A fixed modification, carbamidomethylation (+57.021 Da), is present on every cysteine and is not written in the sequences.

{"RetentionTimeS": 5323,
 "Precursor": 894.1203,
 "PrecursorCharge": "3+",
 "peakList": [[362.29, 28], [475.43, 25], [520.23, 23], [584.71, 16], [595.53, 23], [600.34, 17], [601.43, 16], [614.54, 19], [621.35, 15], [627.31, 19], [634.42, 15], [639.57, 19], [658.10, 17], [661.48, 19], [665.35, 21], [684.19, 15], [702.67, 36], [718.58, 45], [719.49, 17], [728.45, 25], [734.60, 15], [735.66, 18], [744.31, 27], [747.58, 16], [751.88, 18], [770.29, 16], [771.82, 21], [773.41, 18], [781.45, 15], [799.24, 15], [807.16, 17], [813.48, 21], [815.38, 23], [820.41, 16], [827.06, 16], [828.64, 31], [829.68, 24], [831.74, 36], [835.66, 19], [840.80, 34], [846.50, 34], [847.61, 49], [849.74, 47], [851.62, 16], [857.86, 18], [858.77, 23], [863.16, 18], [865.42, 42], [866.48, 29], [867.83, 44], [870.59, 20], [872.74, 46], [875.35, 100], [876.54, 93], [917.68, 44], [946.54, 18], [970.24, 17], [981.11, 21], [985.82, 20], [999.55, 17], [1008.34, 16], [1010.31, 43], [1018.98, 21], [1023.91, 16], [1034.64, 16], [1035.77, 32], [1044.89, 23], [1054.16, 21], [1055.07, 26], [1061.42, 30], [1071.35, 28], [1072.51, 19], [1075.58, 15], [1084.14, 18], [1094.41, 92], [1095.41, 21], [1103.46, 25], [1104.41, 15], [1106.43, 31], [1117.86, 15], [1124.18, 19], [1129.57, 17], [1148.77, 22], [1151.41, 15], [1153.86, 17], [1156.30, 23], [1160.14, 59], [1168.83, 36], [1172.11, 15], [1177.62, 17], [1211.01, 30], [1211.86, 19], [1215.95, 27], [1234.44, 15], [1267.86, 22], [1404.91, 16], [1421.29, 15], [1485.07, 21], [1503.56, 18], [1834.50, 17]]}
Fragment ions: y3 +TNK (362.29), y4 +L (475.43), y6 +SV (661.48), y7 +G (718.58), y8 +Q (846.50), y9 +A (917.68), y11 +ME (1177.62), y16(2+) (831.74), y20(2+) (1071.35), y21(2+) +A (1106.43), b6 (627.31), b10 (1117.86), b13 +SEA (1404.91), b13(2+) (702.67), b19(2+) (1010.31), b20(2+) +S (1054.16), b22(2+) +VL (1160.14), b23(2+) +T (1211.01), b24(2+) +N (1267.86), b22-H2O(2+) (1151.41), y7+i (719.49)
Match: IELIASEN(deam)FVSEAVMEAQGSVLTNK
ID confidence: low
Alternative assignments: IELIASENFVSEAVMEAQGSVLTNK as its M+1 isotope (very low)

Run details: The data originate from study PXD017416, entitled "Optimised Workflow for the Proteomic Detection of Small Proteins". Source species: Bacillus subtilis subsp. subtilis str. 168. Sample conditions: strain: 168 trp+; material: cells (intracellular proteins); extract: Lys-C digest; method: LTQ Orbitrap Elite, CID. Fragmented by CID. The fragment scans are low resolution (about ±0.5 m/z).